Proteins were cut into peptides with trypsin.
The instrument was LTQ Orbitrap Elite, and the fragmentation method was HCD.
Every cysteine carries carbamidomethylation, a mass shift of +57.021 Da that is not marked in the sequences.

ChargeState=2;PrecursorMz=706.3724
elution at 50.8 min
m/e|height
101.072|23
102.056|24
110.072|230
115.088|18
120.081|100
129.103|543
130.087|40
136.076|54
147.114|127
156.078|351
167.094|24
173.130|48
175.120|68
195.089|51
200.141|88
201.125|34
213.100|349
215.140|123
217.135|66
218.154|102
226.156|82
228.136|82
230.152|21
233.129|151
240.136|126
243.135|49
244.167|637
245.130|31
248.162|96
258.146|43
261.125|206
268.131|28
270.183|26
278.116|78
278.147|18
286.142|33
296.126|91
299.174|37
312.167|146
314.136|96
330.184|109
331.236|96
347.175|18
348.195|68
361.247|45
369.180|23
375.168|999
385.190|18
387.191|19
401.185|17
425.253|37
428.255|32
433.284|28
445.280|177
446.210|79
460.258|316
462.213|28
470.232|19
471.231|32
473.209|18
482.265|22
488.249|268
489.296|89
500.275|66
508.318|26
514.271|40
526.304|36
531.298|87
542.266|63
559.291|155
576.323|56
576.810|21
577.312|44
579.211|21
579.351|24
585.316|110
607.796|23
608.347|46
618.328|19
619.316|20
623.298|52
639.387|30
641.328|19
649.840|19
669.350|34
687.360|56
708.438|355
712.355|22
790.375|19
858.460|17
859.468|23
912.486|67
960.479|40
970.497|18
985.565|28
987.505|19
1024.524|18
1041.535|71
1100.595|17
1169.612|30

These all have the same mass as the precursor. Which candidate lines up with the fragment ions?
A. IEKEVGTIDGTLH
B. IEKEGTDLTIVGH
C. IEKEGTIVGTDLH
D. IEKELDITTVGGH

Option B. The b and y ion matches total 9 for A, 16 for B, 10 for C and 11 for D.

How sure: fairly high
Fragment ions: imm(E) 102.06 | imm(H) 110.07 | y1+ 156.08 | y2-H2O+ 195.09 | y2+ 213.10 | a2+ 215.14 | b2+ 243.14 | internal-IVG 270.18 | y3+ 312.17 | b7++ 387.19 | y4+ 425.25 | b4-H2O+ 482.27 | b4+ 500.28 | y5+ 526.30 | y11-NH3++ 576.81 | y11++ 585.32 | y6+ 639.39 | y12-NH3++ 641.33 | y12++ 649.84 | y9+ 912.49 | b9+ 987.51 | y10+ 1041.54 | b10+ 1100.60 | y11+ 1169.61